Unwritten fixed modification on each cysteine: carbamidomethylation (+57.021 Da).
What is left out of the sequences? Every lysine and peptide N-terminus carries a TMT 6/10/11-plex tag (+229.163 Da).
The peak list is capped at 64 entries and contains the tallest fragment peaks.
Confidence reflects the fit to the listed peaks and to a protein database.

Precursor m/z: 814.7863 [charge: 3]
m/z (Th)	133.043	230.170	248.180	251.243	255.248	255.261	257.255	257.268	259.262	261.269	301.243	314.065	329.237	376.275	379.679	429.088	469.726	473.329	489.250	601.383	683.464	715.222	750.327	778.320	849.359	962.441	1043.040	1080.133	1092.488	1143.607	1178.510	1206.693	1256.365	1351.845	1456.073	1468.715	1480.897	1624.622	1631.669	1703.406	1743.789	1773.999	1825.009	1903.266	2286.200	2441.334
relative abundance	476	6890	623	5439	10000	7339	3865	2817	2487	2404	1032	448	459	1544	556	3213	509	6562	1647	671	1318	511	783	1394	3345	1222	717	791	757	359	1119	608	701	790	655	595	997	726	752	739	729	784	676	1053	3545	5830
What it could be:
* GSDECAIESIAVAARPIPK 99%
Elemental formula: C100[13C]8H182N26[15N]2O33S
Precursor error: +0.7 ppm
Explained intensity: 31%
Organism: Cyprinodon variegatus
Observed mass: 2441.337 Da
Residues whose order the peaks leave open: G1-D3, E4-C5, I10-R15, P16-I17
Peaks accounted for: 133.04 = C(cam) immonium; 230.17 = whole tag; 376.28 = y1; 473.33 = y2; 489.25 = b3; 683.46 = y4; 750.33 = a5; 778.32 = b5; 849.36 = b6; 962.44 = b7; 1178.51 = b9; 1351.85 = y11; 1480.90 = y12

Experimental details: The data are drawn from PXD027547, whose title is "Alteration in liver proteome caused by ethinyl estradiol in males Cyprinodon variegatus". The sample comes from Cyprinodon variegatus. Recorded for this sample: run type: fraction series; material: liver; sex: male; TMT mix: 5 ethinyl estradiol 100 ng/L pools and 5 solvent control (DMSO) pools; time: 7 days exposure. Proteolysis was carried out with trypsin. MS used: LTQ Orbitrap Elite.